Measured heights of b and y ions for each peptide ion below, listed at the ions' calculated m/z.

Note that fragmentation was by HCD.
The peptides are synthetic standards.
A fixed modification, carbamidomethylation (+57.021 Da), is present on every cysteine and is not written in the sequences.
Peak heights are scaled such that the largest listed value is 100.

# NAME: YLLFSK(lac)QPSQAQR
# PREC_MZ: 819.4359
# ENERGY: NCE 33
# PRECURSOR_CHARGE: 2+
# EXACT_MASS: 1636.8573
175.119/18 = y1
277.155/69 = b2
303.178/5 = y2
374.215/9 = y3
390.239/16 = b3
502.273/2 = y4
507.770/3 = y8^2+
589.305/5 = y5
668.351/3 = b11^2+
686.358/100 = y6
814.417/41 = y7
824.455/3 = b6
1014.533/28 = y8
1101.565/66 = y9
1248.633/52 = y10
1361.717/15 = y11
END

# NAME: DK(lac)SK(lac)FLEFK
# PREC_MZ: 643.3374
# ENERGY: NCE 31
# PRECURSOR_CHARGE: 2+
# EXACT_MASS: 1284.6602
147.113/100 = y1
294.181/32 = y2
302.153/9 = b4^2+
316.150/37 = b2
403.182/50 = b3
423.224/39 = y3
442.250/10 = y6^2+
485.766/3 = y7^2+
536.308/28 = y4
603.298/22 = b4
683.376/22 = y5
883.492/18 = y6
970.524/54 = y7
1139.562/5 = b8
END

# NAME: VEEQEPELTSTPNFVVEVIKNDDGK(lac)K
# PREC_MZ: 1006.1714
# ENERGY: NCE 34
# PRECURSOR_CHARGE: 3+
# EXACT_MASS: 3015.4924
147.113/85 = y1
229.118/100 = b2
347.229/22 = y2
358.161/31 = b3
404.250/49 = y3
486.219/27 = b4
519.277/34 = y4
615.262/32 = b5
748.347/36 = y6
876.442/48 = y7
887.473/44 = y15^2+
989.526/75 = y8
1201.626/44 = y21^2+
1217.637/39 = y10
1316.706/59 = y11
1773.938/53 = y15
END

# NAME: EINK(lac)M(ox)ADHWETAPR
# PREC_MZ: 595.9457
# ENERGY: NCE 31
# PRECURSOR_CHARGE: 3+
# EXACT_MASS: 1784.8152
172.108/2 = y3^2+
175.119/53 = y1
222.632/12 = y4^2+
243.134/33 = b2
272.172/46 = y2
287.153/3 = y5^2+
343.209/32 = y3
352.668/3 = b5^2+
357.177/16 = b3
380.193/3 = y6^2+
444.257/69 = y4
448.722/31 = y7^2+
506.236/10 = y8^2+
541.754/98 = y9^2+
557.293/8 = b4
573.299/80 = y5
607.269/1 = b9^2+
615.272/100 = y10^2+
704.328/14 = b5
715.330/51 = y11^2+
759.378/79 = y6
772.352/91 = y12^2+
828.894/1 = y13^2+
896.437/25 = y7
1011.464/18 = y8
1082.501/27 = y9
1229.537/1 = y10
END

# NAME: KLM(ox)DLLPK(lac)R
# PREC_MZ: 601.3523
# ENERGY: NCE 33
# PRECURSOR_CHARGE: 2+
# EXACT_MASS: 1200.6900
175.119/50 = y1
242.186/34 = b2
375.235/7 = y2
389.222/8 = b3
472.288/100 = y3
504.249/22 = b4
537.305/5 = y8^2+
585.372/53 = y4
617.333/7 = b5
698.456/72 = y5
730.417/19 = b6
813.483/76 = y6
1027.586/5 = b8
1073.602/45 = y8
END